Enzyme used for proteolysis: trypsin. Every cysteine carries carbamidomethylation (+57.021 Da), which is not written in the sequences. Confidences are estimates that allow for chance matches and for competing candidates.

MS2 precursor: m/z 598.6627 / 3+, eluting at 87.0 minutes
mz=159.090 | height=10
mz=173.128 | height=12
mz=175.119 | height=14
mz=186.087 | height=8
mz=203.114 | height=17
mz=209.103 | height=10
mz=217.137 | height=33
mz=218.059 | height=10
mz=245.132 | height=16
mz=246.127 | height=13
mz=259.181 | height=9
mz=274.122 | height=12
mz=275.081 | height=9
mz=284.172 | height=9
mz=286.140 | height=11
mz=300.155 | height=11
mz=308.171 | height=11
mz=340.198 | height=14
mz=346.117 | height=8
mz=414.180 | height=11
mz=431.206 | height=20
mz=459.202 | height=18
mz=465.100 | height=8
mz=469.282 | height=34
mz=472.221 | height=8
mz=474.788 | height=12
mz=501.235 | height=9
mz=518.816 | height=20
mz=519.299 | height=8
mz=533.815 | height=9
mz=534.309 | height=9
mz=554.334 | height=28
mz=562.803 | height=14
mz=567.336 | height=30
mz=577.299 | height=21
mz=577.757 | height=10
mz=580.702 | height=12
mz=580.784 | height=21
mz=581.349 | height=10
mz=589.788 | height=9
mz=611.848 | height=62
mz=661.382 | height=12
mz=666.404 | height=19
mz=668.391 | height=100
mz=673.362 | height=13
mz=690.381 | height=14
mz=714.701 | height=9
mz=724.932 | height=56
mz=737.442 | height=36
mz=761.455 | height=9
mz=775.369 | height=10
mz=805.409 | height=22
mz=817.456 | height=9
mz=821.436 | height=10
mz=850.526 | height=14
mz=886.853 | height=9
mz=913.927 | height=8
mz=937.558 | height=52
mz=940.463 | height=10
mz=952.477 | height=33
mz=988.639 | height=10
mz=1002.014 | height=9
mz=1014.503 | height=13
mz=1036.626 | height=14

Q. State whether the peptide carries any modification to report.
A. Modifications to report: none.

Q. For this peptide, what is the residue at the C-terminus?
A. Residue: arginine (R).

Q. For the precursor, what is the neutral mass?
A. 1792.966 Da, found by subtracting 1.00728 from the m/z and multiplying the difference by 3.

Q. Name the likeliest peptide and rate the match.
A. AGGCLLDAVSLAVHAALR
Est. probability: 99%

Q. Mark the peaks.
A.
175.119	y1
567.336	y5
284.172	y5++
666.404	y6
737.442	y7
850.526	y8
937.558	y9
469.282	y9++
1036.626	y10
518.816	y10++
554.334	y11++
611.848	y12++
668.391	y13++
724.932	y14++
186.087	b3
346.117	b4
459.202	b5
431.206	a5
209.103	int(HA)
218.059	int(GC)
246.127	int(CL-CO)
274.122	int(CL)
275.081	int(GGC)
286.140	int(DAV)
300.155	int(LDA)
308.171	int(AVH)

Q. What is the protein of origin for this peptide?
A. Ribosomal RNA-processing protein 42 (TGME49_202750, S8F984), residues 190 to 207.